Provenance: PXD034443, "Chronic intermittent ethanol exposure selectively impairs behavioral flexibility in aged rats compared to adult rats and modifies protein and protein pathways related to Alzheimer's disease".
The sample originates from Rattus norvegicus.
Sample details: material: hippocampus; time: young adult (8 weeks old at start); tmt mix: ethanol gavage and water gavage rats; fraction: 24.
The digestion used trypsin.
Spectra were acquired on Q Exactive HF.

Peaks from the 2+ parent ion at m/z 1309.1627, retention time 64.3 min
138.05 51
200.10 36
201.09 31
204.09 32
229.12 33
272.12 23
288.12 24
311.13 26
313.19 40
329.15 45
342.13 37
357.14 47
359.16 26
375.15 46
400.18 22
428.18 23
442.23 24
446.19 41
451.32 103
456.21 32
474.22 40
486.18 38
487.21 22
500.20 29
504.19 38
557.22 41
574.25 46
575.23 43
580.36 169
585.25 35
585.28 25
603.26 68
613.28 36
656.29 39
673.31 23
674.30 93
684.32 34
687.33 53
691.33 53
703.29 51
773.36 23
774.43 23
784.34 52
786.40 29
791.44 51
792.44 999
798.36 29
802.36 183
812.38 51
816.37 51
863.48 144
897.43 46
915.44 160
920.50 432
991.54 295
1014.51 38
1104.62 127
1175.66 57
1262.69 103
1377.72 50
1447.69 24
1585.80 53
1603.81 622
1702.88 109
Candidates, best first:
1. VESSAEAQIVPEDSALAGAPDEK[TMTpro] (very strong)
Modified residues: a TMTpro tag on K23
Molecular formula: C105[13C]7H182N26[15N]2O43
Precursor error: +0.7 ppm
Matched intensity: 83%
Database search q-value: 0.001
Stretches of unproven order: V1-E2, S3-A5, P11-E12, P20-D21
Annotation:
y1 +K[TMTpro]	451.32
y2 +E	580.36
y4 +PD	792.44
y5 +A	863.48
y6 +G	920.50
y7 +A	991.54
y8 +L	1104.62
y9 +A	1175.66
y10 +S	1262.69
y11 +D	1377.72
y13 +PE	1603.81
y14 +V	1702.88
b2 +VE	229.12
b5 +SSA	474.22
b6 +E	603.26
b7 +A	674.30
b8 +Q	802.36
b9 +I	915.44
b10 +V	1014.51
y4-18	774.43
y13-18	1585.80
b5-18	456.21
b6-18	585.25
b7-18	656.29
b8-18	784.34
b9-18	897.43
int(AQ)	200.10
int(AE)	201.09
int(AEA)	272.12
int(SAE)	288.12
int(EAQ-18)	311.13
int(AQI)	313.19
int(EAQ)	329.15
int(PED)	342.13
int(SAEA)	359.16
int(ESSA)	375.15
int(AEAQ)	400.18
int(EAQI)	442.23
int(PEDSA)	500.20
int(PEDSAL)	613.28